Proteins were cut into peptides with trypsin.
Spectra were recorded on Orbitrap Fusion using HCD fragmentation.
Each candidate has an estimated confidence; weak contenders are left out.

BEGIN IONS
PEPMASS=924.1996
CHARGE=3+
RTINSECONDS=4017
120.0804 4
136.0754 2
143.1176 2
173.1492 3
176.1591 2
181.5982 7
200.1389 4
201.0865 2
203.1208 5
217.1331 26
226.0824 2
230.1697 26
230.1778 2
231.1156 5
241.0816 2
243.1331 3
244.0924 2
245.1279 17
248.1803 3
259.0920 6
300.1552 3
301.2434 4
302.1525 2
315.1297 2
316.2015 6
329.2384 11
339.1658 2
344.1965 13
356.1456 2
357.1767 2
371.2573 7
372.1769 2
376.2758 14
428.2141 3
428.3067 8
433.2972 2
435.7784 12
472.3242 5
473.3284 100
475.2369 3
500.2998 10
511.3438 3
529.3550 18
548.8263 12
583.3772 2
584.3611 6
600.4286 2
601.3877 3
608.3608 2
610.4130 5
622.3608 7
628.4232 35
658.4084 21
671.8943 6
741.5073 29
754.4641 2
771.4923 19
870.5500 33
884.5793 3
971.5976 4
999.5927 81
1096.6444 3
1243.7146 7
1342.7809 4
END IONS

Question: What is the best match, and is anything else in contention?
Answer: (tmt)-VVTVLEEPFVMVAENILGQPK(tmt)
Probability correct: 99%
Other possibilities: none

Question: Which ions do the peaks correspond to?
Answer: y(1) at 376.28; y(2) at 473.33; y(3) at 601.39; y(4) at 658.41; y(5) at 771.49; y(6) at 884.58; b(1) at 329.24; b(2) at 428.31; b(3) at 529.36; b(4) at 628.42; b(5) at 741.51; b(6) at 870.55; b(7) at 999.59; b(8) at 1096.64; b(9) at 1243.71; b(10) at 1342.78; y(3)-H2O at 583.38; y(3)-NH3 at 584.36; y(5)-NH3 at 754.46; b(3)-H2O at 511.34; b(4)-H2O at 610.41; a(1) at 301.24; a(4) at 600.43; a(7) at 971.60; int. AE at 201.09; int. VM-CO at 203.12; int. PF-CO at 217.13; int. EN-H2O at 226.08; int. VM at 231.12; int. EE-H2O at 241.08; int. LE at 243.13; int. EN at 244.09; int. PF at 245.13; int. EE at 259.09; int. VAE at 300.16; int. MVA at 302.15; int. AEN at 315.13; int. ENI-H2O at 339.17; int. PFV at 344.20; int. EEP at 356.15; int. ENI at 357.18; int. LEE at 372.18; int. AENI at 428.21; int. PFVM at 475.24; imm(F) at 120.08; tag ion at 230.17

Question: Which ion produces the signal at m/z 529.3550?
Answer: m/z 529.3550 represents b(3), namely the first 3 residues (VVT), charge 1+.

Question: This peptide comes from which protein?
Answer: Glutamate receptor ionotropic, delta-1 (Grid1, Q62640), residues 441 to 461.

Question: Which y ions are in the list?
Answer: y1, y2, y3, y4, y5 and y6.